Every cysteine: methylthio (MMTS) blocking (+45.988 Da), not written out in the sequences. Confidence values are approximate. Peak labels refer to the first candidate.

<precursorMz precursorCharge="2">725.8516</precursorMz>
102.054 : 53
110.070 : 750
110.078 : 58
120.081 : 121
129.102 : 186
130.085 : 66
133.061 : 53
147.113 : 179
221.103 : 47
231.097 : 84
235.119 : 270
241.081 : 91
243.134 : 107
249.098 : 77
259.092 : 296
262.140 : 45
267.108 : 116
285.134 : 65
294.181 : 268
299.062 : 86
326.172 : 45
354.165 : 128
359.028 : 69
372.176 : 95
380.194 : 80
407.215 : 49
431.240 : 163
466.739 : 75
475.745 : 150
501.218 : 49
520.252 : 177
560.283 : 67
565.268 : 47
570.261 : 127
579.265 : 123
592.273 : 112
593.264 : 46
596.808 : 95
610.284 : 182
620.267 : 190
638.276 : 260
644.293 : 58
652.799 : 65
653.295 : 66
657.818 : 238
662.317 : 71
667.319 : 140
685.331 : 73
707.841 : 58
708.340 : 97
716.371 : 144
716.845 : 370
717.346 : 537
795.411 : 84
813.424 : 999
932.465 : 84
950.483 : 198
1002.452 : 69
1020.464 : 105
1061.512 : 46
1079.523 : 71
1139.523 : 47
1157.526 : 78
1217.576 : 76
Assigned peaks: [(147.113, "y1"), (294.181, "y2"), (431.240, "y3"), (560.283, "y4"), (716.371, "y6"), (813.424, "y7"), (407.215, "y7²⁺"), (950.483, "y8"), (475.745, "y8²⁺"), (1079.523, "y9"), (596.808, "y10²⁺"), (259.092, "b2"), (372.176, "b3"), (501.218, "b4"), (638.276, "b5"), (1020.464, "b9"), (1157.526, "b10"), (579.265, "b10²⁺"), (652.799, "b11²⁺"), (129.102, "y1-H2O"), (130.085, "y1-NH3"), (795.411, "y7-H2O"), (932.465, "y8-H2O"), (466.739, "y8-H2O²⁺"), (1061.512, "y9-H2O"), (241.081, "b2-H2O"), (354.165, "b3-H2O"), (620.267, "b5-H2O"), (1002.452, "b9-H2O"), (570.261, "b10-H2O²⁺"), (102.054, "a1"), (231.097, "a2"), (610.284, "a5"), (716.845, "p-H2O²⁺"), (235.119, "internal-HP"), (243.134, "internal-EL"), (249.098, "internal-EH-H2O"), (267.108, "internal-EH"), (285.134, "internal-HF"), (380.194, "internal-LEH"), (520.252, "internal-PGVEH"), (667.319, "internal-PGVEHF"), (110.070, "immonium H"), (120.081, "immonium F"), (653.295, "b11²⁺ iso1"), (717.346, "p-H2O²⁺ iso1")]
Proposed peptides:
* EELEHPGVEHFK	secure
Calculated mass: 1449.6888 Da
Intensity explained: 85%
Bonds covered: 9 of 11
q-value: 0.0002
Protein: PHD finger protein 3 (PHF3, Q92576)
Precursor neutral mass: 1449.689 Da
Residues whose order the peaks leave open: G7-V8

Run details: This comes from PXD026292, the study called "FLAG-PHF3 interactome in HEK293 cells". The sample was prepared from Homo sapiens. Recorded for this sample: strain: HEK293T; material: cells (anti-FLAG immunoprecipitate); time: 48 h after transfection. The protein sample was treated with trypsin for digestion. The mass spectrometer used was Q Exactive, with HCD as the fragmentation method.